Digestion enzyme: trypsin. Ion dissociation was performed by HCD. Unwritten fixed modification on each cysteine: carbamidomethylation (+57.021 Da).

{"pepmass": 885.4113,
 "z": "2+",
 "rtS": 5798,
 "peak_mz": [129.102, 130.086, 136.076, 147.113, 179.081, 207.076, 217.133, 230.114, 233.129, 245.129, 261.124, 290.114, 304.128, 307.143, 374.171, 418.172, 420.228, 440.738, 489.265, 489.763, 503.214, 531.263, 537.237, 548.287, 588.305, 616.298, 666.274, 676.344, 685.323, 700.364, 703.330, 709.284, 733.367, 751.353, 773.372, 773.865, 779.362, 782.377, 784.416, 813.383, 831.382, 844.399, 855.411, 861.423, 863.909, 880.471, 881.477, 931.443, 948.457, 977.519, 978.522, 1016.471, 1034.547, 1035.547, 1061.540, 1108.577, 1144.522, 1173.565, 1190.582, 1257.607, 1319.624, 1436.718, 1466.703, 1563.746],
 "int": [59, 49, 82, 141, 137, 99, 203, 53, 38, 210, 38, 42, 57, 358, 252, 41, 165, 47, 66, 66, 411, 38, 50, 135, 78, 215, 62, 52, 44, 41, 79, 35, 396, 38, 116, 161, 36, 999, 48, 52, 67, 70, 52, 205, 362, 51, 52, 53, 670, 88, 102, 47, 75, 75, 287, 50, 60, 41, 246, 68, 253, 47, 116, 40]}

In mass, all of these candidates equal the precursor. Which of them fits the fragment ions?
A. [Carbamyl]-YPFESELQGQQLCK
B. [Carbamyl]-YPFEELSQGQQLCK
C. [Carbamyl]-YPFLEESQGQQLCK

B fits best. Ion types: b and y; matched: 14 for A, 17 for B and 14 for C.

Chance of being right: 0.99
What each peak is:
y13 2+	782.377
y8	948.457
int(PFEE)	503.214
y6	733.367
y2	307.143
y9	1061.540
y11	1319.624
int(PFE)	374.171
y10	1190.582
int(PFEEL)	616.298
int(PF)	245.129
y7	861.423
int(PF-CO)	217.133
y3	420.228
y13-NH3 2+	773.865
y1	147.113
a1	179.081
y4	548.287
y12	1466.703
y13-H2O 2+	773.372
b1	207.076
immonium Y	136.076
int(PFEELS)	703.330
y7-NH3	844.399
y1-H2O	129.102
b2	304.128
y5	676.344
y1-NH3	130.086
y2-NH3	290.114
y10-NH3	1173.565
y13	1563.746
y4-NH3	531.263
b5	709.284